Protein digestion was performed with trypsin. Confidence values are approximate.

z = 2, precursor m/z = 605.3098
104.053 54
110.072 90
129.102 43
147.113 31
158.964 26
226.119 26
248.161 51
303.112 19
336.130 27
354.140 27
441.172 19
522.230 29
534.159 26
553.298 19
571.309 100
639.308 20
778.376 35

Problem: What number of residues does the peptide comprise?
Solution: 11 amino acid residues.

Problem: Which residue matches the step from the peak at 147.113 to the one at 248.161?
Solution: The residue matching the gap of 101.048 is threonine (T), residue mass 101.048.

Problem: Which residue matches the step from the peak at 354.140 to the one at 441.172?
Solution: Delta = 87.032; match: serine (S) (residue mass 87.032).

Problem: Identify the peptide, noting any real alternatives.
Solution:
#1 SEHSVVPPETK | 99%

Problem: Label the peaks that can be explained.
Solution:
- immonium H, 110.072
- y1-H2O, 129.102
- y1, 147.113
- y2, 248.161
- b3-H2O, 336.130
- b3, 354.140
- b4, 441.172
- b5-H2O, 522.230
- y5-H2O, 553.298
- y5, 571.309
- b6, 639.308

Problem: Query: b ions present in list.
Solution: b3, b4 and b6.